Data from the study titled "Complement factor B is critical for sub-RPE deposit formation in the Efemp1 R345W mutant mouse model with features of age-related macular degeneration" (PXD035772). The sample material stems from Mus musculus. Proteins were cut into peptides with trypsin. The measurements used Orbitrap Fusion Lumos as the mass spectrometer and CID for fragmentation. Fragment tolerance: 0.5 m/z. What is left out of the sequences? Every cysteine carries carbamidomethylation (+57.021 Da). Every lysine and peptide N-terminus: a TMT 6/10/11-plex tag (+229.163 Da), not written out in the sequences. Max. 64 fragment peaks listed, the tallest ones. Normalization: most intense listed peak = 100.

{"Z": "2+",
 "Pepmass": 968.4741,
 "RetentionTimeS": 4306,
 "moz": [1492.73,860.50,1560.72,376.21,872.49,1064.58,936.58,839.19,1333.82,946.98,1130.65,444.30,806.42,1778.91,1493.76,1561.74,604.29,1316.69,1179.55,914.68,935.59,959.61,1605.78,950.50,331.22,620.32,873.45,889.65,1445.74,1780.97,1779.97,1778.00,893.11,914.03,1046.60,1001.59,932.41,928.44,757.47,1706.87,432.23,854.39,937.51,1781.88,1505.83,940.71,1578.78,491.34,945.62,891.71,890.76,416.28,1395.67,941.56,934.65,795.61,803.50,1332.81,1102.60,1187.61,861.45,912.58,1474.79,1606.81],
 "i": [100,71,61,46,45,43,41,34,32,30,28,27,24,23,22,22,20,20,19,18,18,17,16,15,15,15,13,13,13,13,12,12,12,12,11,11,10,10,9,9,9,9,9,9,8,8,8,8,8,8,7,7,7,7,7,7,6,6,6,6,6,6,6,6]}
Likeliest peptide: TLPSEDEEGEEDK (0.99)
Formula: C75[13C]8H132N16[15N]2O34
Share of listed intensity explained: 56%
Backbone bonds with an ion: 11 of 12
From protein: Nesprin-1 (Syne1, Q6ZWR6)
Position in protein: 8305-8317
Protein's organism: Mus musculus
Measured neutral mass: 1934.934 Da
Stretches of unproven order: S4-E5
Ion assignments:
376.21 → y1+ +K
491.34 → y2+ +D
620.32 → y3+ +E
806.42 → y5+ +GE
935.59 → y6+ +E
1064.58 → y7+ +E
1179.55 → y8+ +D
1395.67 → y10+ +SE
1492.73 → y11+ +P
1605.78 → y12+ +L
803.50 → y12++
331.22 → b1+ +T
444.30 → b2+ +L
757.47 → b5+ +PSE
872.49 → b6+ +D
1001.59 → b7+ +E
1130.65 → b8+ +E
1187.61 → b9+ +G
1316.69 → b10+ +E
1445.74 → b11+ +E
1560.72 → b12+ +D
1046.60 → y7-H2O+
1474.79 → y11-H2O+
416.28 → a2+
1102.60 → a8+
959.61 → p-H2O++
873.45 → b6+ isotope
1493.76 → y11+ isotope
1561.74 → b12+ isotope
1606.81 → y12+ isotope